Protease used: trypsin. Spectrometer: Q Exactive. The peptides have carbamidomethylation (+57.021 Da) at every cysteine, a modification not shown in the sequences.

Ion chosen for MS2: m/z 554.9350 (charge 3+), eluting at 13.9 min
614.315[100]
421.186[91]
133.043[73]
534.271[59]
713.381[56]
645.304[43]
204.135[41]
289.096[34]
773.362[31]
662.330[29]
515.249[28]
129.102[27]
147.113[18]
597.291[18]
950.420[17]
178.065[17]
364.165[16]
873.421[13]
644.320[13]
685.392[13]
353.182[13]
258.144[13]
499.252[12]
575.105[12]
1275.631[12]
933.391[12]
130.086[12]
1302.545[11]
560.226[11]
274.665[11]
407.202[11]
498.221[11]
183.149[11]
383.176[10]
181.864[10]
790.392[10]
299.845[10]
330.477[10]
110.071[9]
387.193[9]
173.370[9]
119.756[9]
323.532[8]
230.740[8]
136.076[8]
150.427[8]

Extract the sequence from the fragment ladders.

Precursor record: m/z 554.9350 | charge 3+ | neutral mass 1661.783 Da.

y ladder, read from the C-terminal end, beginning with water plus a proton (19.018):
y1 147.113: +128.095 = K
y2 204.135: +57.022 = G
y3 364.165: +160.030 = C(+57.02)
y4 421.186: +57.021 = G
y5 534.271: +113.085 = L/I
y6 662.330: +128.059 = Q
y7 790.392: +128.062 = Q
y8 950.420: +160.028 = C(+57.02)
Taking the last y ion from MH+ leaves 712.37 = residues not identified by this step

b ladder, starting at 1.007 for a proton, read from the N-terminus:
b2 258.144: +257.137 = a gap that may be E + K, or R + T (this step gives no order)
b3 387.193: +129.049 = E
b4 515.249: +128.056 = Q
b5 614.315: +99.066 = V
b6 713.381: +99.066 = V
b7 873.421: +160.040 = C(+57.02)

So far the sequence reads [257.137]EQVVCQQLGCGK, with masses in place of the unread parts. Any L could be I.

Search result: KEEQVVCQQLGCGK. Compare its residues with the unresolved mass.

257.137 = KE (calculated 257.138)
Peptide mass: 1661.787 Da (calculated).

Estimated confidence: secure, 99%
Annotation: 614.315 b5 | 421.186 y4 | 133.043 imm C(cam) | 534.271 y5 | 713.381 b6 | 645.304 y6-17 | 204.135 y2 | 289.096 internal-CQ | 773.362 y7-17 | 662.330 y6 | 515.249 b4 | 129.102 y1-18 | 147.113 y1 | 597.291 b5-17 | 950.420 y8 | 364.165 y3 | 873.421 b7 | 685.392 a6 | 258.144 b2 | 933.391 y8-17 | 130.086 y1-17 | 498.221 b4-17 | 790.392 y7 | 387.193 b3